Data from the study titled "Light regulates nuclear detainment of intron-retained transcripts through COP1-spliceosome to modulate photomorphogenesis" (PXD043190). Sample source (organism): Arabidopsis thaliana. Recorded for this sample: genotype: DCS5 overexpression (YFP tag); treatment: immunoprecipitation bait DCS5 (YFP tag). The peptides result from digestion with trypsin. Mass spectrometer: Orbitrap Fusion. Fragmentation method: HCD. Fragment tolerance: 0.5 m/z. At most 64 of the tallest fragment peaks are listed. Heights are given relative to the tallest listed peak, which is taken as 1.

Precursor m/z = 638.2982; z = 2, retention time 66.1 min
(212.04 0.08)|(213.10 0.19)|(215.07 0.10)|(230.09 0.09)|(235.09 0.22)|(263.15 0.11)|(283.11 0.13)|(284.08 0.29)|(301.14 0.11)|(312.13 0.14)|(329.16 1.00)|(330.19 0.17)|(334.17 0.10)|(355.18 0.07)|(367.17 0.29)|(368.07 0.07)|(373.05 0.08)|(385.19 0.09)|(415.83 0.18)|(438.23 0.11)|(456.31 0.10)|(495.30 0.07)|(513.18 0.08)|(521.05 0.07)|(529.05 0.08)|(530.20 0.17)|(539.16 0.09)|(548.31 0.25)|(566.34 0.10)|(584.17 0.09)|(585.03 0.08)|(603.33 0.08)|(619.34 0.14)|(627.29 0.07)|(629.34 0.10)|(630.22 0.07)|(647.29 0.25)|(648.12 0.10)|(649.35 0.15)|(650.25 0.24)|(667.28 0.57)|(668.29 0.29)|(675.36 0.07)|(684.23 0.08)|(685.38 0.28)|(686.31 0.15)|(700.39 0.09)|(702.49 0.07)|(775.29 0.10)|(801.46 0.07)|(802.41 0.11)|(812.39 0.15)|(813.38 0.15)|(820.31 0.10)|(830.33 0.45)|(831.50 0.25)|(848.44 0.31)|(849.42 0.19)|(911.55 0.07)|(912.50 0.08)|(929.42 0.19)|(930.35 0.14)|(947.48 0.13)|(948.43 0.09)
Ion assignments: {"b2-H2O": 212.04, "b2-NH3": 213.10, "b2": 230.09, "b3-H2O": 283.11, "b3-NH3": 284.08, "b3": 301.14, "y2": 329.16, "b5-H2O": 495.30, "b5": 513.18, "b6-H2O": 566.34, "b6": 584.17, "p-H2O(2+)": 629.34, "b7-H2O": 667.28, "b7": 685.38, "b7+i": 686.31, "b8-H2O": 830.33, "b8-H2O+i": 831.50, "b8": 848.44, "b8+i": 849.42, "b9-H2O": 929.42, "b9-H2O+i": 930.35, "b9": 947.48, "b9+i": 948.43}
Possible identities:
- QTAPDATYVYF, 0.99
Molecular formula: C60H82N12O19; Share of listed intensity explained: 50%; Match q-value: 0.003; Neutral mass: 1274.582 Da; Peptide ends: one end was not made by the enzyme